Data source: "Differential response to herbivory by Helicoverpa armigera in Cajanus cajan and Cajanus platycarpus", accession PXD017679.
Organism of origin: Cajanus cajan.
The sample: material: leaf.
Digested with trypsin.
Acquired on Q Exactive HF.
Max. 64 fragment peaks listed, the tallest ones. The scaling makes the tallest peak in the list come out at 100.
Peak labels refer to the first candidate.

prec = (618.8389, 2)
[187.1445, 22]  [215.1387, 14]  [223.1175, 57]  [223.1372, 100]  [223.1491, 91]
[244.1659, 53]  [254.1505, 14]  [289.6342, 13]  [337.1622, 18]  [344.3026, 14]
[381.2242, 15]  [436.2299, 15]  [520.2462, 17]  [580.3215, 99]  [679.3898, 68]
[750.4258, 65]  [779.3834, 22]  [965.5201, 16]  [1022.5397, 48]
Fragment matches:
* 244.1659 = y2
* 381.2242 = y3
* 580.3215 = y6
* 679.3898 = y7
* 750.4258 = y8
* 965.5201 = y10
* 1022.5397 = y11
* 215.1387 = b2
* 254.1505 = b3-18
* 187.1445 = a2
* 337.1622 = internal-AGAH
Assignment: LTGSQAVAGAHPK (99%)
Modified residues: none
Elemental formula: C53H89N17O17
Theoretical neutral mass: 1235.6622 Da
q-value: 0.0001
Precursor neutral mass: 1235.663 Da
Stretches of unproven order: L1-T2, S4-Q5, A8-A10, P12-K13